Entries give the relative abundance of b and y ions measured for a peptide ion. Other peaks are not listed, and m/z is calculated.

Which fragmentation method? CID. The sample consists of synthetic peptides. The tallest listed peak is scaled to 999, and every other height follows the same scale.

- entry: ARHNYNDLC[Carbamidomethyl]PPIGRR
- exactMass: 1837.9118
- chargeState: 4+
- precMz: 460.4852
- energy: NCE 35
# & M/Z & abundance & annotation \\
1 & 175.119 & 30 & y1 \\
2 & 183.106 & 20 & b3²⁺ \\
3 & 214.775 & 10 & b5³⁺ \\
4 & 228.146 & 30 & b2 \\
5 & 240.127 & 150 & b4²⁺ \\
6 & 285.825 & 30 & y7³⁺ \\
7 & 291.132 & 10 & b7³⁺ \\
8 & 299.693 & 50 & y5²⁺ \\
9 & 321.659 & 270 & b5²⁺ \\
10 & 323.520 & 20 & y8³⁺ \\
11 & 328.826 & 10 & b8³⁺ \\
12 & 331.220 & 10 & y2 \\
13 & 348.219 & 270 & y6²⁺ \\
14 & 361.862 & 20 & y9³⁺ \\
15 & 365.204 & 140 & b3 \\
16 & 378.680 & 190 & b6²⁺ \\
17 & 382.170 & 30 & b9³⁺ \\
18 & 388.242 & 70 & y3 \\
19 & 414.521 & 30 & b10³⁺ \\
20 & 428.235 & 549 & y7²⁺ \\
21 & 436.194 & 280 & b7²⁺ \\
22 & 454.231 & 370 & y11³⁺ \\
23 & 479.247 & 170 & b4 \\
24 & 484.777 & 539 & y8²⁺ \\
25 & 492.736 & 90 & b8²⁺ \\
26 & 501.326 & 20 & y4 \\
27 & 503.574 & 50 & b13³⁺ \\
28 & 537.932 & 50 & y13³⁺ \\
29 & 542.290 & 539 & y9²⁺ \\
30 & 555.607 & 30 & b14³⁺ \\
31 & 572.751 & 80 & b9²⁺ \\
32 & 589.966 & 20 & y14³⁺ \\
33 & 598.378 & 40 & y5 \\
34 & 599.311 & 999 & y10²⁺ \\
35 & 642.311 & 40 & b5 \\
36 & 680.843 & 140 & y11²⁺ \\
37 & 695.431 & 20 & y6 \\
38 & 737.865 & 40 & y12²⁺ \\
39 & 756.354 & 10 & b6 \\

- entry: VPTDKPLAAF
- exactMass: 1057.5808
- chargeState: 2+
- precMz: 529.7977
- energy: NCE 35
# & M/Z & abundance & annotation \\
1 & 166.086 & 70 & y1 \\
2 & 197.128 & 70 & b2 \\
3 & 237.123 & 60 & y2 \\
4 & 298.176 & 20 & b3 \\
5 & 308.160 & 10 & y3 \\
6 & 376.221 & 10 & b7²⁺ \\
7 & 381.213 & 100 & y7²⁺ \\
8 & 411.740 & 40 & b8²⁺ \\
9 & 413.203 & 50 & b4 \\
10 & 421.245 & 10 & y4 \\
11 & 431.737 & 40 & y8²⁺ \\
12 & 447.258 & 190 & b9²⁺ \\
13 & 480.263 & 999 & y9²⁺ \\
14 & 518.297 & 50 & y5 \\
15 & 541.298 & 20 & b5 \\
16 & 646.392 & 40 & y6 \\
17 & 751.435 & 40 & b7 \\
18 & 761.419 & 80 & y7 \\
19 & 822.472 & 110 & b8 \\
20 & 862.467 & 250 & y8 \\
21 & 893.509 & 120 & b9 \\
22 & 959.520 & 50 & y9 \\

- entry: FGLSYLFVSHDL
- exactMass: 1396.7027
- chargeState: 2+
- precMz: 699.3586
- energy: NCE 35
# & M/Z & abundance & annotation \\
1 & 205.097 & 35 & b2 \\
2 & 247.129 & 58 & y2 \\
3 & 318.181 & 93 & b3 \\
4 & 359.182 & 12 & y6²⁺ \\
5 & 384.188 & 221 & y3 \\
6 & 405.213 & 81 & b4 \\
7 & 471.220 & 639 & y4 \\
8 & 497.256 & 35 & y8²⁺ \\
9 & 540.772 & 116 & y9²⁺ \\
10 & 568.277 & 256 & b5 \\
11 & 570.288 & 651 & y5 \\
12 & 576.298 & 163 & b10²⁺ \\
13 & 597.314 & 93 & y10²⁺ \\
14 & 625.824 & 93 & y11²⁺ \\
15 & 633.811 & 418 & b11²⁺ \\
16 & 681.361 & 732 & b6 \\
17 & 717.357 & 999 & y6 \\
18 & 828.429 & 197 & b7 \\
19 & 830.441 & 906 & y7 \\
20 & 927.497 & 349 & b8 \\
21 & 993.504 & 523 & y8 \\
22 & 1014.529 & 93 & b9 \\
23 & 1080.536 & 697 & y9 \\
24 & 1151.588 & 174 & b10 \\
25 & 1193.620 & 105 & y10 \\
26 & 1250.642 & 46 & y11 \\
27 & 1266.615 & 70 & b11 \\

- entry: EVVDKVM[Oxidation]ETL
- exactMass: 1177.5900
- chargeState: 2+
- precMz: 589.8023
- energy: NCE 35
# & M/Z & abundance & annotation \\
1 & 229.118 & 90 & b2 \\
2 & 233.150 & 170 & y2 \\
3 & 328.187 & 30 & b3 \\
4 & 362.192 & 110 & y3 \\
5 & 443.214 & 30 & b4 \\
6 & 473.731 & 20 & b8²⁺ \\
7 & 475.747 & 270 & y8²⁺ \\
8 & 509.228 & 200 & y4 \\
9 & 524.255 & 370 & b9²⁺ \\
10 & 525.281 & 70 & y9²⁺ \\
11 & 571.309 & 999 & b5 \\
12 & 608.296 & 70 & y5 \\
13 & 670.377 & 60 & b6 \\
14 & 736.391 & 80 & y6 \\
15 & 817.412 & 110 & b7 \\
16 & 851.418 & 300 & y7 \\
17 & 946.455 & 110 & b8 \\
18 & 950.486 & 340 & y8 \\
19 & 1047.503 & 30 & b9 \\

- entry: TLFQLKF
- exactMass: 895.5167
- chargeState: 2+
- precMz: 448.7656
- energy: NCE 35
# & M/Z & abundance & annotation \\
1 & 166.086 & 250 & y1 \\
2 & 215.139 & 330 & b2 \\
3 & 294.181 & 40 & y2 \\
4 & 341.700 & 60 & y5²⁺ \\
5 & 362.207 & 40 & b3 \\
6 & 366.226 & 140 & b6²⁺ \\
7 & 407.265 & 40 & y3 \\
8 & 490.266 & 30 & b4 \\
9 & 535.324 & 60 & y4 \\
10 & 603.350 & 210 & b5 \\
11 & 682.392 & 999 & y5 \\
12 & 731.445 & 400 & b6 \\

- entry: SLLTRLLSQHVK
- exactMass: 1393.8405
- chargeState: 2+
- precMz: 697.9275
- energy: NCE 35
# & M/Z & abundance & annotation \\
1 & 246.181 & 40 & y2 \\
2 & 314.207 & 10 & b3 \\
3 & 383.240 & 70 & y3 \\
4 & 506.811 & 20 & b9²⁺ \\
5 & 511.299 & 30 & y4 \\
6 & 541.327 & 20 & y9²⁺ \\
7 & 571.356 & 50 & b5 \\
8 & 575.341 & 999 & b10²⁺ \\
9 & 598.331 & 200 & y5 \\
10 & 624.875 & 699 & b11²⁺ \\
11 & 654.411 & 40 & y11²⁺ \\
12 & 684.440 & 60 & b6 \\
13 & 711.415 & 30 & y6 \\
14 & 797.524 & 270 & b7 \\
15 & 824.499 & 50 & y7 \\
16 & 884.556 & 100 & b8 \\
17 & 980.600 & 10 & y8 \\
18 & 1012.615 & 559 & b9 \\
19 & 1081.648 & 20 & y9 \\
20 & 1149.674 & 190 & b10 \\
21 & 1248.742 & 50 & b11 \\

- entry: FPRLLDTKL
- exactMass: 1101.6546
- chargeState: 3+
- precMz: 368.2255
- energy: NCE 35
# & M/Z & abundance & annotation \\
1 & 132.102 & 30 & y1 \\
2 & 245.128 & 10 & b2 \\
3 & 257.660 & 20 & b4²⁺ \\
4 & 260.197 & 10 & y2 \\
5 & 295.181 & 10 & y5²⁺ \\
6 & 314.202 & 50 & b5²⁺ \\
7 & 361.245 & 150 & y3 \\
8 & 422.240 & 20 & b7²⁺ \\
9 & 429.774 & 130 & y7²⁺ \\
10 & 476.271 & 150 & y4 \\
11 & 478.300 & 999 & y8²⁺ \\
12 & 486.287 & 80 & b8²⁺ \\
13 & 514.314 & 40 & b4 \\
14 & 742.425 & 30 & b6 \\

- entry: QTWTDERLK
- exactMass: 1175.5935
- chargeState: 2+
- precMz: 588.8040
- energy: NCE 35
# & M/Z & abundance & annotation \\
1 & 230.114 & 77 & b2 \\
2 & 260.197 & 58 & y2 \\
3 & 381.211 & 96 & y6²⁺ \\
4 & 416.193 & 346 & b3 \\
5 & 459.209 & 19 & b7²⁺ \\
6 & 474.251 & 269 & y7²⁺ \\
7 & 515.751 & 269 & b8²⁺ \\
8 & 517.241 & 58 & b4 \\
9 & 524.775 & 211 & y8²⁺ \\
10 & 545.341 & 999 & y4 \\
11 & 632.267 & 192 & b5 \\
12 & 660.367 & 307 & y5 \\
13 & 761.415 & 461 & y6 \\
14 & 917.411 & 38 & b7 \\
15 & 947.495 & 557 & y7 \\
16 & 1030.495 & 154 & b8 \\
17 & 1048.542 & 96 & y8 \\

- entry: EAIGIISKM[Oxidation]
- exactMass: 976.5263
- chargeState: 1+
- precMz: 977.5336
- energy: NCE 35
# & M/Z & abundance & annotation \\
1 & 294.148 & 120 & y2 \\
2 & 314.171 & 110 & b3 \\
3 & 371.193 & 340 & b4 \\
4 & 381.180 & 769 & y3 \\
5 & 484.277 & 999 & b5 \\
6 & 494.264 & 619 & y4 \\
7 & 597.361 & 719 & b6 \\
8 & 607.348 & 120 & y5 \\
9 & 664.370 & 599 & y6 \\
10 & 684.393 & 450 & b7 \\
11 & 777.454 & 430 & y7 \\
12 & 812.488 & 959 & b8 \\
13 & 848.491 & 220 & y8 \\

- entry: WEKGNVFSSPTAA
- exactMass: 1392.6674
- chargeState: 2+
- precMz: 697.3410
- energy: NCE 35
# & M/Z & abundance & annotation \\
1 & 262.140 & 20 & y3 \\
2 & 316.129 & 90 & b2 \\
3 & 357.682 & 50 & b6²⁺ \\
4 & 359.193 & 599 & y4 \\
5 & 431.216 & 10 & b7²⁺ \\
6 & 444.224 & 130 & b3 \\
7 & 446.225 & 300 & y5 \\
8 & 474.732 & 30 & b8²⁺ \\
9 & 501.246 & 30 & b4 \\
10 & 518.248 & 10 & b9²⁺ \\
11 & 533.257 & 200 & y6 \\
12 & 539.780 & 30 & y11²⁺ \\
13 & 566.775 & 70 & b10²⁺ \\
14 & 604.301 & 60 & y12²⁺ \\
15 & 615.289 & 160 & b5 \\
16 & 617.299 & 180 & b11²⁺ \\
17 & 652.817 & 420 & b12²⁺ \\
18 & 680.325 & 999 & y7 \\
19 & 714.357 & 819 & b6 \\
20 & 779.393 & 110 & y8 \\
21 & 861.425 & 659 & b7 \\
22 & 893.436 & 20 & y9 \\
23 & 948.457 & 470 & b8 \\
24 & 950.458 & 120 & y10 \\
25 & 1035.489 & 869 & b9 \\
26 & 1078.553 & 240 & y11 \\
27 & 1132.542 & 20 & b10 \\
28 & 1207.595 & 20 & y12 \\
29 & 1233.590 & 60 & b11 \\

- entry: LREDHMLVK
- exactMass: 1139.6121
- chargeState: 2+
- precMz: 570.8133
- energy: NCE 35
# & M/Z & abundance & annotation \\
1 & 245.657 & 20 & y4²⁺ \\
2 & 246.181 & 90 & y2 \\
3 & 270.192 & 20 & b2 \\
4 & 326.164 & 50 & b5²⁺ \\
5 & 359.265 & 70 & y3 \\
6 & 371.699 & 60 & y6²⁺ \\
7 & 391.684 & 350 & b6²⁺ \\
8 & 399.235 & 30 & b3 \\
9 & 448.226 & 999 & b7²⁺ \\
10 & 490.306 & 60 & y4 \\
11 & 497.761 & 639 & b8²⁺ \\
12 & 514.262 & 470 & b4 \\
13 & 627.365 & 350 & y5 \\
14 & 651.321 & 150 & b5 \\
15 & 742.392 & 30 & y6 \\
16 & 782.361 & 160 & b6 \\
17 & 871.434 & 40 & y7 \\
18 & 895.445 & 380 & b7 \\
19 & 994.514 & 390 & b8 \\